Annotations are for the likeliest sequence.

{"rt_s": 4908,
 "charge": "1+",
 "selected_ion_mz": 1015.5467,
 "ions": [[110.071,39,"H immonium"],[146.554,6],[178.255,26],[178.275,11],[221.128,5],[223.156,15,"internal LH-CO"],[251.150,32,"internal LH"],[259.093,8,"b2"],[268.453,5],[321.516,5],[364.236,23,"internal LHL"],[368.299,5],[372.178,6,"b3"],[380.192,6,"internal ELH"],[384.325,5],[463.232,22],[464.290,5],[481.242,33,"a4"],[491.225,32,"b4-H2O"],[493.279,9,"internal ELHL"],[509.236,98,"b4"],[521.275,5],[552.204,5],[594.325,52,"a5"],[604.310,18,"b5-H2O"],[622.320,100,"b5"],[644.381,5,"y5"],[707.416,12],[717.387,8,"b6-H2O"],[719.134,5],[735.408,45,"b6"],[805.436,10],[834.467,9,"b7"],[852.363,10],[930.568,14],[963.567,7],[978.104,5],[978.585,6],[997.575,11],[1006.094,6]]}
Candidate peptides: {"EELHLIVY": "99%"}
Chemical formula: C48H74N10O14; Share of listed intensity explained: 74%; Bonds covered: 6 of 7; Protein match: Vacuolar fusion protein CCZ1 homolog (CCZ1, P86791); Residues: 310-317; Species: Homo sapiens; Measured neutral mass: 1014.539 Da; Residues the ladder does not order: none

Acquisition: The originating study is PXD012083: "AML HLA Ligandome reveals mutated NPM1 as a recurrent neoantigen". Organism(s): Homo sapiens. The sample: clinical group: acute myeloid leukemia; extract: HLA-bound peptides (immunoprecipitation). Data were acquired on peptides that had not been treated with a protease. The technique used to fragment the peptides was HCD.